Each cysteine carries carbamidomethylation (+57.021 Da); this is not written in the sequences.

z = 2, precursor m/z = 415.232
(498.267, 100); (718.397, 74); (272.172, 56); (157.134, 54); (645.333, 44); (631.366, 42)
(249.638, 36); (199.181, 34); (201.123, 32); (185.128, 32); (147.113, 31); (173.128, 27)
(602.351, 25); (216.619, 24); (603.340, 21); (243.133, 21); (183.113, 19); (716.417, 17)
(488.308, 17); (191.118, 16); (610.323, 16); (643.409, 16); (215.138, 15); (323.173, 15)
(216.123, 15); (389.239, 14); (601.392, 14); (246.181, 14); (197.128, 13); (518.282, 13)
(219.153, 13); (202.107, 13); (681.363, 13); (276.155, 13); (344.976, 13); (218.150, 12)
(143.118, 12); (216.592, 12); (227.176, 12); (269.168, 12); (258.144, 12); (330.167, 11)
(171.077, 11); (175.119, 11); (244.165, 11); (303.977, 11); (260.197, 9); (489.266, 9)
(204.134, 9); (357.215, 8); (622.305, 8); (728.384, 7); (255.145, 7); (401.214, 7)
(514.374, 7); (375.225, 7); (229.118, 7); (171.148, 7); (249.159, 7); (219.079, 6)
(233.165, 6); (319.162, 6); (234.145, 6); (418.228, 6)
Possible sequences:
* ALFPEPR - very high
Modifications: none
Intensity explained: 31%
Backbone bonds with an ion: 5 of 6
Observed mass: 828.449 Da
Annotated peaks:
m/z 157.13: a(2)
m/z 175.12: y(1)
m/z 185.13: b(2)
m/z 249.64: y(4)^2+
m/z 255.15: y(2)-17
m/z 272.17: y(2)
m/z 323.17: y(5)^2+
m/z 401.21: y(3)
m/z 498.27: y(4)
m/z 645.33: y(5)

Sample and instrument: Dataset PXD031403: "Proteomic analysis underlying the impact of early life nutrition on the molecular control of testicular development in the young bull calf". Sample origin: Bos taurus. Recorded for this sample: material: testes parenchyma. Digestion protease: trypsin. MS/MS on Q Exactive, fragmentation by HCD.